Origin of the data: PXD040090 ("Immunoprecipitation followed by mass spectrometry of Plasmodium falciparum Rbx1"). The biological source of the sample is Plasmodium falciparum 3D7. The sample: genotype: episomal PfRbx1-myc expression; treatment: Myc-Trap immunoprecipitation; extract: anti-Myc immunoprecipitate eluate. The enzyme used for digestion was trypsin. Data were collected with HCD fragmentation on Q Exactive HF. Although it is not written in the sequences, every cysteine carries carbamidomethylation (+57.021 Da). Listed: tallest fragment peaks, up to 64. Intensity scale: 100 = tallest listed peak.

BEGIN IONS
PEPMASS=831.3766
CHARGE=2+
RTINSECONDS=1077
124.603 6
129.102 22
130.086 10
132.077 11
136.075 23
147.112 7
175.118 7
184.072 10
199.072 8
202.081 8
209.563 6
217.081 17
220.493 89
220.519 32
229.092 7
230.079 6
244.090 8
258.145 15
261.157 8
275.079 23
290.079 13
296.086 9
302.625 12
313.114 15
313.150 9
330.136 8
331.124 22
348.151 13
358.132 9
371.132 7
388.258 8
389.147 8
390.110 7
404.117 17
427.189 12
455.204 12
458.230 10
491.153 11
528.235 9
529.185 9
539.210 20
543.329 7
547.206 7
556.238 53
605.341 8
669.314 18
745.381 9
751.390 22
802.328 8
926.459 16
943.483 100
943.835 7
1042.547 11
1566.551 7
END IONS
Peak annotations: {"129.102": "y1-H2O", "130.086": "y1-NH3", "147.112": "y1", "199.072": "b2-H2O", "217.081": "b2", "258.145": "y2-NH3", "313.114": "b3-H2O", "313.150": "int. PTN", "331.124": "b3", "358.132": "int. NNE", "388.258": "y3", "389.147": "int. CEV", "427.189": "int. PTNN", "491.153": "b4", "556.238": "int. PTNNE", "669.314": "int. PTNNEI", "745.381": "y6", "926.459": "y8-NH3", "943.483": "y8", "1042.547": "y9"}
Peptide candidates:
* TDNCEVPTNNEIQK	99%
Chemical formula: C66H108N20O28S; Calculated monoisotopic mass: 1660.7363 Da; Error: +1.4 ppm; Matched intensity: 45%; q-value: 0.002; Protein match: Coatomer subunit beta, putative (PF3D7_1429800, Q8ILG6); Location: 16-29; Precursor neutral mass: 1660.739 Da; Peptide ends: one end was not made by the enzyme; Stretches of unproven order: T1-D2, P7-T8, N9-E11, I12-Q13